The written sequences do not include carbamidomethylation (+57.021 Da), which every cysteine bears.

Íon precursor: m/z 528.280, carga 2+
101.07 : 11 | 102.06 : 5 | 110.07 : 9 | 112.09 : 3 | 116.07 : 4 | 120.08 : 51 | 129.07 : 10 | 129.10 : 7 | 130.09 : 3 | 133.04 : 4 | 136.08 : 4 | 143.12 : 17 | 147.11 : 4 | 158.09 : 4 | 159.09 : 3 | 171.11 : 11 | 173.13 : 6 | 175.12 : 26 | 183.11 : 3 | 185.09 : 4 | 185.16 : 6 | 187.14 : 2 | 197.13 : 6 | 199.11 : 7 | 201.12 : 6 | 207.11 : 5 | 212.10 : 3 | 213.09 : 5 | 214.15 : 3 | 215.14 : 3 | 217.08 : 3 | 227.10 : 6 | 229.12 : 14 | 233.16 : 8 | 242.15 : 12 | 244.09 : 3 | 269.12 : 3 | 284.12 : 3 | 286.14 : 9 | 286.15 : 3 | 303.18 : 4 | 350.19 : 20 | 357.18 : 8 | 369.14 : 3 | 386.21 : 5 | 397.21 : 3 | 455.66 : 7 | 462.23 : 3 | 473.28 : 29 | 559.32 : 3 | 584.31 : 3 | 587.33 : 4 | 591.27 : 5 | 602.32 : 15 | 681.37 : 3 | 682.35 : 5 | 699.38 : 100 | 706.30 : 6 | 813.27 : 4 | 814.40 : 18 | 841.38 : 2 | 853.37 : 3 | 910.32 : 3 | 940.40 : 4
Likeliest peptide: AGIDPEGLQR
Conf.: 99%
Modified residues: none; Cleavages seen: 7 of 9
What each peak is:
101.07 : 11 = a2 | 102.06 : 5 = E immonium | 110.07 : 9 = ? | 112.09 : 3 = R-NH3 immonium | 116.07 : 4 = ? | 120.08 : 51 = ? | 129.07 : 10 = b2 | 129.10 : 7 = ? | 130.09 : 3 = ? | 133.04 : 4 = ? | 136.08 : 4 = ? | 143.12 : 17 = internal-GI-CO | 147.11 : 4 = ? | 158.09 : 4 = y1-NH3 | 159.09 : 3 = ? | 171.11 : 11 = internal-GI | 173.13 : 6 = ? | 175.12 : 26 = y1 | 183.11 : 3 = ? | 185.09 : 4 = internal-DP-CO | 185.16 : 6 = ? | 187.14 : 2 = ? | 197.13 : 6 = ? | 199.11 : 7 = internal-PE-CO | 201.12 : 6 = internal-ID-CO | 207.11 : 5 = ? | 212.10 : 3 = ? | 213.09 : 5 = internal-DP | 214.15 : 3 = a3 | 215.14 : 3 = ? | 217.08 : 3 = ? | 227.10 : 6 = internal-PE | 229.12 : 14 = internal-ID | 233.16 : 8 = ? | 242.15 : 12 = b3 | 244.09 : 3 = ? | 269.12 : 3 = ? | 284.12 : 3 = internal-PEG | 286.14 : 9 = internal-GID | 286.15 : 3 = y2-NH3 | 303.18 : 4 = y2 | 350.19 : 20 = y6^2 | 357.18 : 8 = b4 | 369.14 : 3 = ? | 386.21 : 5 = ? | 397.21 : 3 = internal-PEGL | 455.66 : 7 = ? | 462.23 : 3 = ? | 473.28 : 29 = y4 | 559.32 : 3 = ? | 584.31 : 3 = y5-H2O | 587.33 : 4 = ? | 591.27 : 5 = ? | 602.32 : 15 = y5 | 681.37 : 3 = y6-H2O | 682.35 : 5 = y6-NH3 | 699.38 : 100 = y6 | 706.30 : 6 = ? | 813.27 : 4 = ? | 814.40 : 18 = y7 | 841.38 : 2 = ? | 853.37 : 3 = ? | 910.32 : 3 = ? | 940.40 : 4 = ?

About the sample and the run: Organism(s): Synechococcus elongatus PCC 7942 = FACHB-805. Experimental condition: strain: PCC 7942; material: isolated thylakoid membranes; genotype: wild type; medium: BG11; treatment: growth light (40 µmol photons m-2 s-1); time: 14 days. Protease: trypsin. The spectra were recorded on Q Exactive.